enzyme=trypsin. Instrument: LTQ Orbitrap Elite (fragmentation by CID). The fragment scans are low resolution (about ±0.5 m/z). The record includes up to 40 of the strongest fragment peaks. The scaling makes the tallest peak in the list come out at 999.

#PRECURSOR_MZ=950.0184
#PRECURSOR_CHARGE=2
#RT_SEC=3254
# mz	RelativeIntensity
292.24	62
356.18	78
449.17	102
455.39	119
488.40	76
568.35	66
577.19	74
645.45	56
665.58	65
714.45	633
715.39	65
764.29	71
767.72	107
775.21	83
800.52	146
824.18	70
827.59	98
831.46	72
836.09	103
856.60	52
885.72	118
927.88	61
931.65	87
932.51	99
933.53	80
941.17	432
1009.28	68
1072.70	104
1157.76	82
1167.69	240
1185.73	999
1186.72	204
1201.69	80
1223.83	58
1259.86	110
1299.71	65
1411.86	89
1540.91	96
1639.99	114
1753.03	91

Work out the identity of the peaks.
488.40: y4
714.45: y6
827.59: y7
1259.86: y10
800.52: y13²⁺
836.09: y14²⁺
885.72: y15²⁺
1072.70: b9
1185.73: b10
1411.86: b12
1540.91: b13
1639.99: b14
1753.03: b15
1167.69: b10-H2O
931.65: a8
1157.76: a10
941.17: prec-H2O²⁺
715.39: y6 13C
1186.72: b10 13C

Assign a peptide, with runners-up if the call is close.
EVAPQDRYLIPEEVLK
Probability: 0.99

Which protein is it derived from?
Uncharacterized protein (BAE27_00950, A0A1E7YQX4), residues 65 to 80.

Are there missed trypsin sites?
1 found, after R7.